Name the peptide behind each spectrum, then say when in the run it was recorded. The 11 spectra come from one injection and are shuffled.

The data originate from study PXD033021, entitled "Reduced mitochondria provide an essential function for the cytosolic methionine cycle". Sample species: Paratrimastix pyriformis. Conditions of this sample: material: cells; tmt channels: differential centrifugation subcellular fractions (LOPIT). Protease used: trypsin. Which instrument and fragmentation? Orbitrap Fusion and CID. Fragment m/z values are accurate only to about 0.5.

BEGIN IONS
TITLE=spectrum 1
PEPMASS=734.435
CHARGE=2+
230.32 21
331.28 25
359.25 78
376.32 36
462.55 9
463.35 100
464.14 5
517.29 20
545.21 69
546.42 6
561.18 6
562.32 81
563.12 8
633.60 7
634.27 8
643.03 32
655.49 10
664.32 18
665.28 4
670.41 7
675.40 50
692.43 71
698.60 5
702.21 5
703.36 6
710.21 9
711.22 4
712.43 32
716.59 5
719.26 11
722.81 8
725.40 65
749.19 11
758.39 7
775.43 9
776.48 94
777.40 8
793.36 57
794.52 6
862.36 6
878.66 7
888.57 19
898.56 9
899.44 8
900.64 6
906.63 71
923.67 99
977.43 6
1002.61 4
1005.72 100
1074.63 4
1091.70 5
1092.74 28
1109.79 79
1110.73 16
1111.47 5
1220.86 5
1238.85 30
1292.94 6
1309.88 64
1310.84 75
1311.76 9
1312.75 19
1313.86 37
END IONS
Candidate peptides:
- [TMT6plex]-EWFTLVSK[TMT6plex] (99%)
Identified fragments: 463.35 = y2, 1005.72 = b6, 923.67 = y6, 776.48 = y5, 562.32 = y3, 1109.79 = y7, 359.25 = b1, 692.43 = b3, 906.63 = b5, 545.21 = b2, 725.40 = precursor-18^2, 793.36 = b4, 675.40 = y4, 376.32 = y1, 1092.74 = b7 or y7-17, 331.28 = a1, 517.29 = a2, 888.57 = b5-18, 664.32 = a3, 1110.73 = y7 13C, 775.43 = b4-18, 462.55 = y6^2, 563.12 = y3 13C, 777.40 = y5 13C, 878.66 = a5, 794.52 = b4 13C, 1091.70 = y7-18, 1074.63 = b7-18
RT (min): 127.5

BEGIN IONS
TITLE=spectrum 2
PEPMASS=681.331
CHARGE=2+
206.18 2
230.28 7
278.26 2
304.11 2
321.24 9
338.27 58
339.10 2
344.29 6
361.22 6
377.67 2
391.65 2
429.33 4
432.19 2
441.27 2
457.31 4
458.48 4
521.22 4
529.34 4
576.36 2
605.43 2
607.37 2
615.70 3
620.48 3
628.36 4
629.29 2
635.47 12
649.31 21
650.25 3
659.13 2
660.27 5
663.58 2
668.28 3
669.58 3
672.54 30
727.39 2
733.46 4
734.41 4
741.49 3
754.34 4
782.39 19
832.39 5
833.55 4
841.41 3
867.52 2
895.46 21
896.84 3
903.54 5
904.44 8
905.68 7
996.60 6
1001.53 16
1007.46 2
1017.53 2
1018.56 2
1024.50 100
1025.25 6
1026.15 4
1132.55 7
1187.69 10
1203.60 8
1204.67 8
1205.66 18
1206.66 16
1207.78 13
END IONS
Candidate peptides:
- [TMT6plex]-MC[Carbamidomethyl]NFLEYR (99%)
Identified fragments: 1024.50 = b6, 338.27 = y2, 672.54 = precursor-18^2, 895.46 = b5, 782.39 = b4, 1001.53 = y7, 635.47 = b3, 1187.69 = b7, 321.24 = y2-17, 361.22 = b1, 521.22 = b2, 841.41 = y6, 727.39 = y5, 607.37 = a3, 1007.46 = b6-17, 867.52 = a5
RT (min): 100.4

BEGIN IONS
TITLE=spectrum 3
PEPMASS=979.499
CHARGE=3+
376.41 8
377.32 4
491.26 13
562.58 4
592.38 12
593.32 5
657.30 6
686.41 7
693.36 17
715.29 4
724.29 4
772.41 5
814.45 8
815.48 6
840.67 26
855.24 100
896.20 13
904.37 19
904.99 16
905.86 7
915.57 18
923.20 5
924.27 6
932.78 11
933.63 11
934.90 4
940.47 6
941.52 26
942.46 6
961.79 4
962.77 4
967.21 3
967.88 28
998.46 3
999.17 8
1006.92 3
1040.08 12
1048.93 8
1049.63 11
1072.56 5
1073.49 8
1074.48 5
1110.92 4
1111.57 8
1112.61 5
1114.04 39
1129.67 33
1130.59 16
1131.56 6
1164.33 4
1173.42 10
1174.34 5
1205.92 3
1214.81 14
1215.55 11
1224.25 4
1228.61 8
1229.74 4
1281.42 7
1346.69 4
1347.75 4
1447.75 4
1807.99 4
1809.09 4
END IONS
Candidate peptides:
- [TMT6plex]-IEDVQGTTC[Carbamidomethyl]LTNFVGMTFTTDK[TMT6plex] (99%)
Identified fragments: 855.24 = b13^2, 1114.04 = b18-18^2, 1129.67 = y8, 840.67 = y5, 941.52 = y6, 904.37 = b14^2, 693.36 = y4, 1130.59 = y8 13C, 1214.81 = b20-18^2, 491.26 = y2, 1040.08 = b17-18^2, 592.38 = y3, 1215.55 = b9-18, 932.78 = y14^2 or b15^2, 1173.42 = b19^2, 814.45 = b5, 376.41 = y1, 1073.49 = b8, 1228.61 = y9, 1111.57 = y8-18, 1048.93 = b17^2, 686.41 = b4, 942.46 = y6 13C, 815.48 = b5 13C, 772.41 = b12-18^2, 1074.48 = b8 13C, 593.32 = y3 13C, 1072.56 = y7, 1807.99 = b14, 1809.09 = b14 13C, 1229.74 = y9 13C, 724.29 = b11^2, 1346.69 = b10, 715.29 = b11-18^2, 1447.75 = b11, 998.46 = b16^2
RT (min): 152.4

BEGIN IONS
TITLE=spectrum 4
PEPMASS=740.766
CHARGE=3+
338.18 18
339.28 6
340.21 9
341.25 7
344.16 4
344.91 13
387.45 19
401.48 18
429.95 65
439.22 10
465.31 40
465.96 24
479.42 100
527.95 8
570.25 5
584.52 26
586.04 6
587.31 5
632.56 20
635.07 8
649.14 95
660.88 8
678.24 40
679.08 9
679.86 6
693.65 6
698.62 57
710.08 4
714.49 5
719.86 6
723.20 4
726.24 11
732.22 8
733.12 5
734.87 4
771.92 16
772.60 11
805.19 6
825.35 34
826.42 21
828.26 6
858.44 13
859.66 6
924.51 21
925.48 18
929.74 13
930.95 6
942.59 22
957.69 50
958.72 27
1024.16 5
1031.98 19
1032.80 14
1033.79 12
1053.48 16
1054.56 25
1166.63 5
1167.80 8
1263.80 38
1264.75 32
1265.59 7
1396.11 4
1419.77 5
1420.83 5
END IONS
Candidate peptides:
- [TMT6plex]-K[TMT6plex]TIGVPLEVFPNEYR (99%)
Identified fragments: 479.42 = b5^2, 649.14 = b8^2, 429.95 = b4^2, 698.62 = b9^2, 957.69 = b5, 678.24 = y5, 1263.80 = y10, 825.35 = y6, 1264.75 = y10 13C, 958.72 = b5 13C, 584.52 = b7^2, 1054.56 = b6, 924.51 = y7, 826.42 = y6 13C, 632.56 = y10^2, 338.18 = y2, 401.48 = b3^2, 1053.48 = y8, 771.92 = b10^2, 929.74 = a5, 858.44 = b4, 344.91 = b2^2, 679.08 = y5 13C, 1167.80 = b7, 1166.63 = y9, 1420.83 = y12 13C, 1419.77 = y12, 587.31 = b1, 1396.11 = b9, 734.87 = precursor-18^3
RT (min): 113.8

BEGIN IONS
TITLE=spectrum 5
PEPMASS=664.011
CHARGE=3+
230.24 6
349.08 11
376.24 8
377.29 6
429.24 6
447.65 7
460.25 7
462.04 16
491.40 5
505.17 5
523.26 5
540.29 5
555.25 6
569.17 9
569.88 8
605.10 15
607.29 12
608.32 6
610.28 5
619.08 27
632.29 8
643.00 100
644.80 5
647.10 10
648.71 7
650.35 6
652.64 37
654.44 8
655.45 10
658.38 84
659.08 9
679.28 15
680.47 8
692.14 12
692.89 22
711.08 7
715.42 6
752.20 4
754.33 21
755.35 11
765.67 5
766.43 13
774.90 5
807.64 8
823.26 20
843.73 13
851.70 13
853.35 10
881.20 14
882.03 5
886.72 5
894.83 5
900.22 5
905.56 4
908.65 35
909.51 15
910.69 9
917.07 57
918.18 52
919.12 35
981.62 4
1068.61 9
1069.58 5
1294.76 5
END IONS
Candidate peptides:
- [TMT6plex]-FYRPESQVFFNGNR (99%)
Identified fragments: 658.38 = precursor-18^3, 908.65 = b13^2, 619.08 = b8^2, 754.33 = y6, 823.26 = b11^2, 462.04 = b5^2, 679.28 = b3-17, 851.70 = b12^2, 692.14 = b9^2, 607.29 = y5, 349.08 = a1 or b3^2, 755.35 = y6 13C, 853.35 = y7, 569.17 = b7^2, 1068.61 = y9, 680.47 = b3-17 13C, 807.64 = y13^2, 460.25 = y4, 608.32 = y5 13C, 1294.76 = y11, 491.40 = y8^2, 540.29 = b2, 1069.58 = y9 13C, 905.56 = b5-17
RT (min): 90.0

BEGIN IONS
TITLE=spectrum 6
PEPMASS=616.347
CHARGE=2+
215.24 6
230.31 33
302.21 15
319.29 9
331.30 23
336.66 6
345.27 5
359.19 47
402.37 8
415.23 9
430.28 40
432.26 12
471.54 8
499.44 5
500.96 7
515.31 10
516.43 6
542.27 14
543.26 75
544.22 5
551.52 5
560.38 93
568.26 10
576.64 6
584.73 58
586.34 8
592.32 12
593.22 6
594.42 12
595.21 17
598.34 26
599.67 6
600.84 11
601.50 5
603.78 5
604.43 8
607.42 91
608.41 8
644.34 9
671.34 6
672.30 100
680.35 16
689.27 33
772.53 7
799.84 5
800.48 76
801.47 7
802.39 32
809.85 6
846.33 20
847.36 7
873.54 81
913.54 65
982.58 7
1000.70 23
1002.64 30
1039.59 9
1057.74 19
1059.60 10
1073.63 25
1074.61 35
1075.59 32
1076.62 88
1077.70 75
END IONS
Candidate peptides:
- [TMT6plex]-EALEQLSGR (99%)
Identified fragments: 672.30 = b4, 560.38 = y5, 607.42 = precursor-18^2, 873.54 = y8, 800.48 = b5, 543.26 = b3, 913.54 = b6, 359.19 = b1, 430.28 = b2, 689.27 = y6, 802.39 = y7, 1000.70 = b7, 331.30 = a1, 1057.74 = b8, 302.21 = y3-17, 542.27 = y5-18, 432.26 = y4, 515.31 = a3, 319.29 = y3, 1039.59 = b8-18, 415.23 = y4-17, 402.37 = a2, 772.53 = a5, 982.58 = b7-18, 801.47 = b5 13C, 671.34 = y6-18, 215.24 = y2-17, 544.22 = b3 13C, 345.27 = y6^2
RT (min): 72.6

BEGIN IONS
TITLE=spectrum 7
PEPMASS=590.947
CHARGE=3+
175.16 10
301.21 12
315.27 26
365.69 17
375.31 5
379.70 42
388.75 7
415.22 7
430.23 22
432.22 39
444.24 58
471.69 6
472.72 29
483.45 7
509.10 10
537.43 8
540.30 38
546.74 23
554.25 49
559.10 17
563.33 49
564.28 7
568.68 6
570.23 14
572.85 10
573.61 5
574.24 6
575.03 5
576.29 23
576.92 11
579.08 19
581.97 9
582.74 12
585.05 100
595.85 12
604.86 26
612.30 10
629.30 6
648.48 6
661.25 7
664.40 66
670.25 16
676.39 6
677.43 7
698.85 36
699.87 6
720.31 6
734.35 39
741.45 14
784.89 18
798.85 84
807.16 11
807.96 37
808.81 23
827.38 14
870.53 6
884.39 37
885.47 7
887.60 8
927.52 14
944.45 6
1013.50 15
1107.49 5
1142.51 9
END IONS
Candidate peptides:
- [TMT6plex]-RGGEEEGYTMGAER (99%)
Identified fragments: 585.05 = precursor-18^3, 798.85 = b13^2, 664.40 = y6, 444.24 = b6^2, 563.33 = y5, 554.25 = b8^2, 379.70 = b5^2, 734.35 = b12^2, 432.22 = y4, 884.39 = y8, 698.85 = b11^2, 472.72 = b7^2, 315.27 = b4^2, 604.86 = b9^2, 670.25 = b10^2, 1013.50 = y9, 827.38 = y7, 741.45 = b5-17, 595.85 = b9-18^2, 175.16 = y1, 612.30 = b4-17, 1142.51 = y10, 887.60 = b6, 564.28 = y5 13C, 885.47 = y8 13C, 483.45 = b3-17, 629.30 = b4, 944.45 = b7, 870.53 = b6-17, 375.31 = y3, 1107.49 = b8
RT (min): 42.7

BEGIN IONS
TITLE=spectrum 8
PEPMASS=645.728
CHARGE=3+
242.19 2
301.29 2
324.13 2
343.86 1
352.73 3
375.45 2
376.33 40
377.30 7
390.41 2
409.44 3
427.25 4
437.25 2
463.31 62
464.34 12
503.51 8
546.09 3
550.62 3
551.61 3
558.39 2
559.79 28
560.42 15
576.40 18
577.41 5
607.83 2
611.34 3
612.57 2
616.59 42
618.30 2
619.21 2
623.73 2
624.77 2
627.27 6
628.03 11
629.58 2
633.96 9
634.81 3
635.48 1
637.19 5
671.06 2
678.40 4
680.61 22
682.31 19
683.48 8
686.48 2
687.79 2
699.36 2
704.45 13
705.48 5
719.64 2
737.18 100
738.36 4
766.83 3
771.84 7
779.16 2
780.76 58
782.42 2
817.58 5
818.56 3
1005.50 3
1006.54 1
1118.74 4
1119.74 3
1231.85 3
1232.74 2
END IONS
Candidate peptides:
- [TMT6plex]-APVNAPPEIIQLSK[TMT6plex] (99%)
Identified fragments: 737.18 = b12^2, 463.31 = y2, 780.76 = b13^2, 616.59 = b10^2, 376.33 = y1, 559.79 = b9^2, 680.61 = b11^2, 682.31 = b5, 576.40 = y3, 704.45 = y4, 464.34 = y2 13C, 683.48 = b5 13C, 503.51 = b8^2, 377.30 = y1 13C, 705.48 = y4 13C, 577.41 = y3 13C, 817.58 = y5, 1118.74 = b9, 409.44 = y5^2, 352.73 = y4^2, 1005.50 = b8, 818.56 = y5 13C, 611.34 = b4, 1119.74 = b9 13C, 1231.85 = b10, 1232.74 = b10 13C, 1006.54 = b8 13C
RT (min): 117.2

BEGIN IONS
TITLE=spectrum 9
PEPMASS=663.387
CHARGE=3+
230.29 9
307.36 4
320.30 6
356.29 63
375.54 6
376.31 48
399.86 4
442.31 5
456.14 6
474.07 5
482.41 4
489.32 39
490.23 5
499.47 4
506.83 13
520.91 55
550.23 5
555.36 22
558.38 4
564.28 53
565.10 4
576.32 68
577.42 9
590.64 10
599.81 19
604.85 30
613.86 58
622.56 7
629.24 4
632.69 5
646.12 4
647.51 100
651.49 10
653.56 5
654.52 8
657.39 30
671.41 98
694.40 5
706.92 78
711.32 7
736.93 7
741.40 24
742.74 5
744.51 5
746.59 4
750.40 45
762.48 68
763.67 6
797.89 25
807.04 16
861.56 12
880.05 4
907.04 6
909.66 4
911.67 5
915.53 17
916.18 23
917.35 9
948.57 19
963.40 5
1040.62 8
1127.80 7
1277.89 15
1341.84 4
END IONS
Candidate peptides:
- [TMT6plex]-IRPDSLESVDASLK[TMT6plex] (99%)
Identified fragments: 647.51 = y4, 671.41 = b10^2, 706.92 = b11^2, 576.32 = y3, 762.48 = y5, 356.29 = b4^2, 613.86 = b9^2, 520.91 = b7^2, 564.28 = b8^2, 376.31 = y1, 750.40 = b12^2, 489.32 = y2, 657.39 = precursor-18^3, 604.85 = b9-18^2, 797.89 = b13-18^2, 741.40 = b12-18^2, 555.36 = b8-18^2, 948.57 = y7, 807.04 = b13^2, 1277.89 = y10, 861.56 = y6, 577.42 = y3 13C, 1040.62 = b7, 1127.80 = b8, 711.32 = b4, 763.67 = y5 13C, 911.67 = b6, 694.40 = b4-17, 490.23 = y2 13C, 744.51 = y5-18, 482.41 = b2-17, 499.47 = b2, 1341.84 = b10, 558.38 = y3-18, 399.86 = b5^2
RT (min): 99.0

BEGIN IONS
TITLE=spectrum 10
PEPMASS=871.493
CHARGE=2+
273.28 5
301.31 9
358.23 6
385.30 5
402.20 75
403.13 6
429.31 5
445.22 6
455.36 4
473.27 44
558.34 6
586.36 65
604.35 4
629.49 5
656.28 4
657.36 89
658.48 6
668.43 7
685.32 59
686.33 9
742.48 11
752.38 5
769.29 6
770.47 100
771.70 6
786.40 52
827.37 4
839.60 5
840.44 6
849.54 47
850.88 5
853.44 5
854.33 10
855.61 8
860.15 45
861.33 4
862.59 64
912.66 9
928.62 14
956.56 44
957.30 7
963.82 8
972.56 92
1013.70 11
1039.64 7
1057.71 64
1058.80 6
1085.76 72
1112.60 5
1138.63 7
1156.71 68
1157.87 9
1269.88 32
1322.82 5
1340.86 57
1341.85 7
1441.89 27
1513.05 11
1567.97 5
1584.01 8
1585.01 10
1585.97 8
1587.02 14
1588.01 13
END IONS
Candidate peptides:
- [TMT6plex]-ATALALWTPADLNR (99%)
Identified fragments: 770.47 = b6, 972.56 = y8, 657.36 = b5, 402.20 = y3 or b2, 1085.76 = y9, 1156.71 = y10, 586.36 = b4, 862.59 = precursor-18^2, 1057.71 = b8, 685.32 = y6, 1340.86 = y12, 786.40 = y7, 956.56 = b7, 473.27 = b3, 1269.88 = y11, 1441.89 = y13, 928.62 = a7, 742.48 = a6, 301.31 = b1, 1157.87 = y10 13C, 686.33 = y6 13C, 1138.63 = y10-18, 1341.85 = y12 13C, 1039.64 = b8-18, 668.43 = y6-17, 558.34 = a4, 658.48 = b5 13C, 1058.80 = b8 13C, 769.29 = y7-17, 445.22 = a3, 629.49 = a5, 1567.97 = b13, 273.28 = a1, 752.38 = b6-18, 455.36 = b3-18
RT (min): 131.1

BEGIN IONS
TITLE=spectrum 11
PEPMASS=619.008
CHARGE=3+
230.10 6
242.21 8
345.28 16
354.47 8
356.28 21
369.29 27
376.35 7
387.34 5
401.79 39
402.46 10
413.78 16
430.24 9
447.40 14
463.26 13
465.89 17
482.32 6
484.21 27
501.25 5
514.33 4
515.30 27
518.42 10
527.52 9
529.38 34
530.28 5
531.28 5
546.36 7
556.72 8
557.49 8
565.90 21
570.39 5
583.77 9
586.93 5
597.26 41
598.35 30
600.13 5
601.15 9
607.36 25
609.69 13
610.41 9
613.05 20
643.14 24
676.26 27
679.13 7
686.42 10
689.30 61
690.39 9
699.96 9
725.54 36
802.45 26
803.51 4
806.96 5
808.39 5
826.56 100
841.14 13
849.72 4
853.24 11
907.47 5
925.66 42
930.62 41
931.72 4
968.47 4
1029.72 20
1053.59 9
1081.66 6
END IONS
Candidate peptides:
- [TMT6plex]-SIVC[Carbamidomethyl]LQVTQLDGHR (99%)
Identified fragments: 826.56 = y7, 689.30 = b4, 925.66 = y8, 930.62 = b6, 597.26 = y5, 401.79 = b5^2, 725.54 = y6, 529.38 = b3, 515.30 = b7^2, 484.21 = y4, 369.29 = y3, 802.45 = b5, 565.90 = b8^2, 1029.72 = b7, 613.05 = precursor-18^3, 413.78 = y7^2, 841.14 = b13^2, 463.26 = y8^2, 518.42 = y9-18^2, 402.46 = a2, 686.42 = b10^2, 527.52 = y9^2, 1053.59 = y9, 430.24 = b2, 690.39 = b4 13C, 583.77 = y10^2, 530.28 = b3 13C, 931.72 = b6 13C, 803.51 = b5 13C
RT (min): 94.3